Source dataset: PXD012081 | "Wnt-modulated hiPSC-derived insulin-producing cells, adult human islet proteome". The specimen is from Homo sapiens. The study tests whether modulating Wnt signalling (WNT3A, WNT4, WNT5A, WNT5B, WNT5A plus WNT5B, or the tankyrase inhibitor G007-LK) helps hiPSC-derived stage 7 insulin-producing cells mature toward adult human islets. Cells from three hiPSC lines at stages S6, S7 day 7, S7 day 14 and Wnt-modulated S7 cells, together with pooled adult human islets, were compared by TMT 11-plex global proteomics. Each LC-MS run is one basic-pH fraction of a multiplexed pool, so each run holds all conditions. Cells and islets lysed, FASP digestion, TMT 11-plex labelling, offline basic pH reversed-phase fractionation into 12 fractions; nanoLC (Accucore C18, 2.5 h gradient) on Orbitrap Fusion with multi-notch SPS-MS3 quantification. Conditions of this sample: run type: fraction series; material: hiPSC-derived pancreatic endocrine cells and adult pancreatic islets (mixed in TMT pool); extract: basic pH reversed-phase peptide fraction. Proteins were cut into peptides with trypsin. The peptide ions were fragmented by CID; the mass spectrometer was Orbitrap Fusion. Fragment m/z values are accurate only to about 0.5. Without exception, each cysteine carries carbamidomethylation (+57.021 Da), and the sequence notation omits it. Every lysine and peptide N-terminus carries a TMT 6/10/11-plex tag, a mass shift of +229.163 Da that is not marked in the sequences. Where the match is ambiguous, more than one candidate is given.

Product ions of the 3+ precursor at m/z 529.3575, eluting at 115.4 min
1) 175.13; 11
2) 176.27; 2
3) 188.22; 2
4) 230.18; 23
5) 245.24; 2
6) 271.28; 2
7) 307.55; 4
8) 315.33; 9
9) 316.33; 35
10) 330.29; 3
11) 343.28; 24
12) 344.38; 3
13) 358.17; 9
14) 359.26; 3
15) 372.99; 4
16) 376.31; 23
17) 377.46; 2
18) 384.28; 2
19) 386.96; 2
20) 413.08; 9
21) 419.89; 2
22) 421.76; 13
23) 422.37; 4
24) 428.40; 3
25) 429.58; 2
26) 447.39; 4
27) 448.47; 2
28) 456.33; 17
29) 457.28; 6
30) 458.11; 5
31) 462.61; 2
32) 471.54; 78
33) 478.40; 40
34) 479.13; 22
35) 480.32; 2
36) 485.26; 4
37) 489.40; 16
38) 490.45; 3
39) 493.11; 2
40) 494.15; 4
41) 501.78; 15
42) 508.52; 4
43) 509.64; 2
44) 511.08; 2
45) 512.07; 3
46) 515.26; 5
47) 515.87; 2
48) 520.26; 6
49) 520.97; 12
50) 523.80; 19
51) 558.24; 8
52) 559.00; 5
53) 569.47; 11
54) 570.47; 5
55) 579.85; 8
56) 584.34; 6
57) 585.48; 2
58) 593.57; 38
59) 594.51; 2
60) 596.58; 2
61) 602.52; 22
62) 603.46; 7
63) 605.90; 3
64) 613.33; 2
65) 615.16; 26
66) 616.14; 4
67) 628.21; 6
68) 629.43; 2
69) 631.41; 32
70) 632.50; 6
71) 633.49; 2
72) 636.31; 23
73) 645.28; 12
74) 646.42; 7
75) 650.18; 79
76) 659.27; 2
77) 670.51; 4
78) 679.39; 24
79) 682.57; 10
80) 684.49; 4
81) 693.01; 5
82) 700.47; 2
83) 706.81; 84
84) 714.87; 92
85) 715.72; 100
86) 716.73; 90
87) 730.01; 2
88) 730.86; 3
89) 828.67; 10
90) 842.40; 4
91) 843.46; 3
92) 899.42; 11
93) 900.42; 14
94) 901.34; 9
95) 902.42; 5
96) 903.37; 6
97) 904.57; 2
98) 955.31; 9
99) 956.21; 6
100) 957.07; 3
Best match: QIIKPFILR
How sure: near certain, 99%
Other contenders: none
Modified residues: only the fixed ones | Calculated monoisotopic mass: 1585.0485 Da | Mass error: +1.4 ppm | Explained intensity: 28% | Backbone bonds with an ion: 6 of 8 | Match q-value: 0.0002 | Species: Homo sapiens | Observed mass: 1585.051 Da | Order taken from the database: P5-F6
Peak assignments:
175.13	y1
330.29	a1
358.17	b1
359.26	b1 M+1
471.54	b4^2+
501.78	y6^2+
593.57	b6^2+
615.16	y8^2+
645.28	y5
646.42	y5 M+1
650.18	b7^2+
706.81	b8^2+